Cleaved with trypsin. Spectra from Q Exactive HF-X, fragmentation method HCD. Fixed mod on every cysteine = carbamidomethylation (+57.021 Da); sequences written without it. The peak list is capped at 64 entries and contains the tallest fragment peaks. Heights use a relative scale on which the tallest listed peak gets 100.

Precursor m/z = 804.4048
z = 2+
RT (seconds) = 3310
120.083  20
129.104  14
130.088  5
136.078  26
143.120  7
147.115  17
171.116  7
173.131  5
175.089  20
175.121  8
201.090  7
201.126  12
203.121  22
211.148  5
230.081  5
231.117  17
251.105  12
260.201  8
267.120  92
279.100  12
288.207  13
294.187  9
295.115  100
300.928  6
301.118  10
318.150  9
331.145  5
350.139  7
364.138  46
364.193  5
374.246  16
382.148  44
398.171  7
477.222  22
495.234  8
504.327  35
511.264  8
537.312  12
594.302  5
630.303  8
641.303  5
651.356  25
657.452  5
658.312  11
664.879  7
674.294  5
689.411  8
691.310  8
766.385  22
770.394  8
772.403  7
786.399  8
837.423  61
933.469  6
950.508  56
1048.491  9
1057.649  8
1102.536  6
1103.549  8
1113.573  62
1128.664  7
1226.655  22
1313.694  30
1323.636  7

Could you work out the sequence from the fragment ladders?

Precursor (2+) at m/z 804.4048: neutral mass 1606.795 Da.

y series (read from the C-terminus; start 19.018, water plus a proton):
y1 147.115: +128.097 = K
y2 260.201: +113.086 = L/I
y3 374.246: +114.045 = N
y4 537.312: +163.066 = Y
y5 651.356: +114.044 = N
y6 766.385: +115.029 = D
y7 837.423: +71.038 = A
y8 950.508: +113.085 = L/I
y9 1113.573: +163.065 = Y
y10 1226.655: +113.082 = L/I
y11 1313.694: +87.039 = S
Subtract the last y ion from the whole peptide (MH+): 294.11 = maybe F + M(+15.99), or M + Y; order not shown

Take a proton (1.007) as the start and read the b series from the N-terminus:
b2 295.115: +294.108 = maybe F + M(+15.99), or M + Y; order not shown
b3 382.148: +87.033 = S
b4 495.234: +113.086 = L/I

Combined: <gap 294.108>SLYLADNYNLK. These steps give only the mass of each gap. Read L as L or I.

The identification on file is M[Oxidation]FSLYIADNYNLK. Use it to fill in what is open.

294.108 Da is M[Oxidation]F, whose residues add up to 294.104.
Its calculated mass is 1606.770 Da, and the precursor gives 1606.795.

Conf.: confident
Peak labels: 120.083 Imm-F; 129.104 y1-H2O; 130.088 y1-NH3; 136.078 Imm-Y; 147.115 y1; 173.131 internal SL-CO; 201.126 internal SL; 230.081 internal DN; 231.117 b2-CH4SO; 260.201 y2; 267.120 a2; 295.115 b2; 301.118 internal ADN; 318.150 b3-CH4SO; 364.138 b3-H2O; 364.193 internal SLY; 374.246 y3; 382.148 b3; 477.222 b4-H2O; 495.234 b4; 511.264 internal FSLY; 537.312 y4; 594.302 b5-CH4SO; 651.356 y5; 766.385 y6; 772.403 p-CH4SO 2+; 837.423 y7; 950.508 y8; 1113.573 y9; 1226.655 y10; 1313.694 y11